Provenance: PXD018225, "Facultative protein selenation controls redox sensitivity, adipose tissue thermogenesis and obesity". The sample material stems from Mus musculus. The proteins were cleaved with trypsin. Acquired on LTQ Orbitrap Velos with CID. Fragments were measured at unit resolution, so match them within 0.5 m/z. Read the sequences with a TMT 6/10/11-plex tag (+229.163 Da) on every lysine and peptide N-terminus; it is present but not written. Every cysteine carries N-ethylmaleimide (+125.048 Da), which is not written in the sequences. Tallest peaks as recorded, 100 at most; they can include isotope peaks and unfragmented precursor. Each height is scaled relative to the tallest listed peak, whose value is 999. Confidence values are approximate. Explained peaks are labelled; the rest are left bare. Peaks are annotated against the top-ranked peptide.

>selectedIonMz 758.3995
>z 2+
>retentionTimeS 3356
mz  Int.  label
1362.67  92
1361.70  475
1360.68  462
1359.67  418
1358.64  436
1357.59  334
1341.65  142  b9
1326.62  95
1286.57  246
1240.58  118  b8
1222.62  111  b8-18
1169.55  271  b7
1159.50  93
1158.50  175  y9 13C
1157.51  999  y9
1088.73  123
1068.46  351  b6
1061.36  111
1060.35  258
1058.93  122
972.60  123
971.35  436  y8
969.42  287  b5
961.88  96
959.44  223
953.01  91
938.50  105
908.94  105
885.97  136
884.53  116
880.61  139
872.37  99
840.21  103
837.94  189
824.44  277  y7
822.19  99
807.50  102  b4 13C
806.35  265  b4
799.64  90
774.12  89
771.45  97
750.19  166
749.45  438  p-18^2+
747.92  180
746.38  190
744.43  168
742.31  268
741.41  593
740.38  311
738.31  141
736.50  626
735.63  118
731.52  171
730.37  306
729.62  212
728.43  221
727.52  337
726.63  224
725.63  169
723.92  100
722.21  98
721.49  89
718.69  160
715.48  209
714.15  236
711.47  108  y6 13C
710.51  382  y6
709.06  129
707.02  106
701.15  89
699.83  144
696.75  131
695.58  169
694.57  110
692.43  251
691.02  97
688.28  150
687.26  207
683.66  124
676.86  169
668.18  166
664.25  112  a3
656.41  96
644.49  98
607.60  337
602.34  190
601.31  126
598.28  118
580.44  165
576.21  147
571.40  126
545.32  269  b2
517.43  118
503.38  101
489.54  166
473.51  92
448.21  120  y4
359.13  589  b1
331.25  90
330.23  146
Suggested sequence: EWFNYVTATR (prob. 0.99)
Mass error: +8.2 ppm; Matched intensity: 28%; Backbone bonds with an ion: 9 of 9; Residues the ladder does not order: none